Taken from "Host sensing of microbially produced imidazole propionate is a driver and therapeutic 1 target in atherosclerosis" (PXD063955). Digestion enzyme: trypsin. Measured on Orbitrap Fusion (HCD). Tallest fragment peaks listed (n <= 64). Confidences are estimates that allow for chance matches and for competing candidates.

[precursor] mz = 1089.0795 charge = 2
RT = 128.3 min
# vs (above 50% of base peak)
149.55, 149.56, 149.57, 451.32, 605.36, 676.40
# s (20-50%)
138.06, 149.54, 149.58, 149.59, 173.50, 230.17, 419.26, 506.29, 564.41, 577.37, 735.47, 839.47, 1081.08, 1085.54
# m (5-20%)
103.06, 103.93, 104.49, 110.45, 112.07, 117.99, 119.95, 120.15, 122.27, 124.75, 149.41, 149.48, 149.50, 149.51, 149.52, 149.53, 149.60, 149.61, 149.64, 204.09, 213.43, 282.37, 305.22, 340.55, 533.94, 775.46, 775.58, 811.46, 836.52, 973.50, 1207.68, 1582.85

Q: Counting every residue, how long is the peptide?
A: The peptide is 14 residues long.

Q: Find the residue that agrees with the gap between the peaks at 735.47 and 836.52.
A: With a residue mass of 101.05, threonine (T) matches the gap of 101.05.

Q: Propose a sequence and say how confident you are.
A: [TMTpro]-NSVAYMDQQTGNLK[TMTpro]
Reliability: 0.99

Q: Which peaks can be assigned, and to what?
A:
  305.22 whole tag
  419.26 b1
  451.32 y1
  506.29 b2
  564.41 y2
  577.37 a3
  605.36 b3
  676.40 b4
  735.47 y4
  836.52 y5
  839.47 b5
  1085.54 b7
  1207.68 y8